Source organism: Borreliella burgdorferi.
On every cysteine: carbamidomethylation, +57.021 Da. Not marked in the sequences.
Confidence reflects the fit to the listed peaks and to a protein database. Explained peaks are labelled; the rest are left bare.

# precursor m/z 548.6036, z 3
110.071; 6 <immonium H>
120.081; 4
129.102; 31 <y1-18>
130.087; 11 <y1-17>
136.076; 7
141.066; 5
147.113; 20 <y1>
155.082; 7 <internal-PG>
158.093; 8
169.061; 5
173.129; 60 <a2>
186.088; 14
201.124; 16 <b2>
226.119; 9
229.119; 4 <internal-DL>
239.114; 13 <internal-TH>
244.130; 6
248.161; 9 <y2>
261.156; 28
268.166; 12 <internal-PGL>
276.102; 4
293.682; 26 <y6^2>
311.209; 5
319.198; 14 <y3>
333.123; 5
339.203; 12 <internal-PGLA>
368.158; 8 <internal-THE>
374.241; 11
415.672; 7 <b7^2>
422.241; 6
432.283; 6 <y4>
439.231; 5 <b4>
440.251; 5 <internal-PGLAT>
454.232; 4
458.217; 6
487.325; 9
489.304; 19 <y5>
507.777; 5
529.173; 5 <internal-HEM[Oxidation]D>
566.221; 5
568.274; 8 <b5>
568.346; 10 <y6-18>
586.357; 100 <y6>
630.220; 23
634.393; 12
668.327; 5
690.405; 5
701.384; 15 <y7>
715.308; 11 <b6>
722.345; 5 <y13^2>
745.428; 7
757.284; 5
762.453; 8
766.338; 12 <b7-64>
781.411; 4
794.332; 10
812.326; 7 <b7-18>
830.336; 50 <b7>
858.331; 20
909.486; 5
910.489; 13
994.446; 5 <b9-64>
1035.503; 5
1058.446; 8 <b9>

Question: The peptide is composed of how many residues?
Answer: 15 residues.

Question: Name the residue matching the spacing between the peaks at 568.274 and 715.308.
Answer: gap=147.034; residue=methionine (M) with oxidation; residue mass=147.035

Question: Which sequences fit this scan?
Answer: SITHEM[Oxidation]DLDPGLATK
Chance of being right: 0.99
Next best: n/a

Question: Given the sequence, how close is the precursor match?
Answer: Calculated m/z 548.6030 implies an error of +1.1 ppm.

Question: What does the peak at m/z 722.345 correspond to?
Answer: m/z 722.345 is due to y13^2, that is, the last 13 residues (THEMDLDPGLATK), charge 2+.